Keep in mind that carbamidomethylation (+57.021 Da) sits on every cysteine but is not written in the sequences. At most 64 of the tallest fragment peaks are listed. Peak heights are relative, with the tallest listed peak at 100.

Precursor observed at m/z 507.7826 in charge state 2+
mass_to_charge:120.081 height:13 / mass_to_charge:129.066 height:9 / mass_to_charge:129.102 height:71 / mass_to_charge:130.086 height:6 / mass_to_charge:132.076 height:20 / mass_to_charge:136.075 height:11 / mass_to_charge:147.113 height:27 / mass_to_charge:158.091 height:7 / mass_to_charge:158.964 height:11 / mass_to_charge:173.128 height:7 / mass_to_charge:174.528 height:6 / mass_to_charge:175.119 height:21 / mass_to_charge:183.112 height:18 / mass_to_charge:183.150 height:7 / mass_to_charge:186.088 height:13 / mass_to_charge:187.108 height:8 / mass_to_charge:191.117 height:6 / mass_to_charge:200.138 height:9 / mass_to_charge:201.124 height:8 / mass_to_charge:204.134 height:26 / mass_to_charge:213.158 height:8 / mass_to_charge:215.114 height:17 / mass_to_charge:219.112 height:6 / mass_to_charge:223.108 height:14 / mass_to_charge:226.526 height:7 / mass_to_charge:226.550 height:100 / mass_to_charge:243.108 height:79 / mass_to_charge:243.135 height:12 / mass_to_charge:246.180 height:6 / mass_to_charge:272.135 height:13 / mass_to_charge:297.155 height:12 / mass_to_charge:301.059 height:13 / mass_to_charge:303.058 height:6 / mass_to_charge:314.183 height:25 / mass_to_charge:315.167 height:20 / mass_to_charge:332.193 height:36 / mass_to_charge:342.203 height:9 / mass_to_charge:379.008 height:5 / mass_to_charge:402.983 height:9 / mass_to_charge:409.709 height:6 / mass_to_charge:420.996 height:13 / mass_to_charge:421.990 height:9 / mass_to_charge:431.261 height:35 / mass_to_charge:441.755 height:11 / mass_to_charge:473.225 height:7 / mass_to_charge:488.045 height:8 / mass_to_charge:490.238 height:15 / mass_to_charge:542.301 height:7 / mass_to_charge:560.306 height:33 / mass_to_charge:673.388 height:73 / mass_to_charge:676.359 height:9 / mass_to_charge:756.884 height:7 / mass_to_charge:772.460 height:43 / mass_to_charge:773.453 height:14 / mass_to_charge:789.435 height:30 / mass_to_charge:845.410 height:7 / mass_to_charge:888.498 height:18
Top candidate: GGQVLEVQGK
P(correct): 99%
Mods: none | Molecular formula: C43H75N13O15 | Theoretical neutral mass: 1013.5506 Da | Mass error: +0.1 ppm | Explained intensity: 53% | Observed mass: 1013.551 Da | Order not fixed by the main ion series: G1-Q3
Peak identities:
mass_to_charge:120.081 height:13 assignment:unassigned / mass_to_charge:129.066 height:9 assignment:unassigned / mass_to_charge:129.102 height:71 assignment:y1-H2O / mass_to_charge:130.086 height:6 assignment:y1-NH3 / mass_to_charge:132.076 height:20 assignment:unassigned / mass_to_charge:136.075 height:11 assignment:unassigned / mass_to_charge:147.113 height:27 assignment:y1 / mass_to_charge:158.091 height:7 assignment:internal GQ-CO / mass_to_charge:158.964 height:11 assignment:unassigned / mass_to_charge:173.128 height:7 assignment:unassigned / mass_to_charge:174.528 height:6 assignment:unassigned / mass_to_charge:175.119 height:21 assignment:unassigned / mass_to_charge:183.112 height:18 assignment:unassigned / mass_to_charge:183.150 height:7 assignment:unassigned / mass_to_charge:186.088 height:13 assignment:internal GQ / mass_to_charge:187.108 height:8 assignment:y2-NH3 / mass_to_charge:191.117 height:6 assignment:unassigned / mass_to_charge:200.138 height:9 assignment:unassigned / mass_to_charge:201.124 height:8 assignment:unassigned / mass_to_charge:204.134 height:26 assignment:y2 / mass_to_charge:213.158 height:8 assignment:internal VL / mass_to_charge:215.114 height:17 assignment:a3 / mass_to_charge:219.112 height:6 assignment:unassigned / mass_to_charge:223.108 height:14 assignment:unassigned / mass_to_charge:226.526 height:7 assignment:unassigned / mass_to_charge:226.550 height:100 assignment:unassigned / mass_to_charge:243.108 height:79 assignment:b3 / mass_to_charge:243.135 height:12 assignment:internal LE / mass_to_charge:246.180 height:6 assignment:unassigned / mass_to_charge:272.135 height:13 assignment:unassigned / mass_to_charge:297.155 height:12 assignment:unassigned / mass_to_charge:301.059 height:13 assignment:unassigned / mass_to_charge:303.058 height:6 assignment:unassigned / mass_to_charge:314.183 height:25 assignment:y3-H2O / mass_to_charge:315.167 height:20 assignment:y3-NH3 / mass_to_charge:332.193 height:36 assignment:y3 / mass_to_charge:342.203 height:9 assignment:internal VLE / mass_to_charge:379.008 height:5 assignment:unassigned / mass_to_charge:402.983 height:9 assignment:unassigned / mass_to_charge:409.709 height:6 assignment:unassigned / mass_to_charge:420.996 height:13 assignment:unassigned / mass_to_charge:421.990 height:9 assignment:unassigned / mass_to_charge:431.261 height:35 assignment:y4 / mass_to_charge:441.755 height:11 assignment:y8-H2O^2+ / mass_to_charge:473.225 height:7 assignment:unassigned / mass_to_charge:488.045 height:8 assignment:unassigned / mass_to_charge:490.238 height:15 assignment:unassigned / mass_to_charge:542.301 height:7 assignment:unassigned / mass_to_charge:560.306 height:33 assignment:y5 / mass_to_charge:673.388 height:73 assignment:y6 / mass_to_charge:676.359 height:9 assignment:unassigned / mass_to_charge:756.884 height:7 assignment:unassigned / mass_to_charge:772.460 height:43 assignment:y7 / mass_to_charge:773.453 height:14 assignment:unassigned / mass_to_charge:789.435 height:30 assignment:unassigned / mass_to_charge:845.410 height:7 assignment:unassigned / mass_to_charge:888.498 height:18 assignment:unassigned

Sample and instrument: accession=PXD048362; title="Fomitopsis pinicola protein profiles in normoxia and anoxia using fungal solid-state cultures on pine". Species sampled: Fomitopsis pinicola. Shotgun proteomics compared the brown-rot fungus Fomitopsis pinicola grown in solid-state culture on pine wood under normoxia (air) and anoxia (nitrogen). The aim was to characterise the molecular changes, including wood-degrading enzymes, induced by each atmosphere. The digest was prepared with trypsin. Measurements were performed with Orbitrap Exploris 480 as the instrument.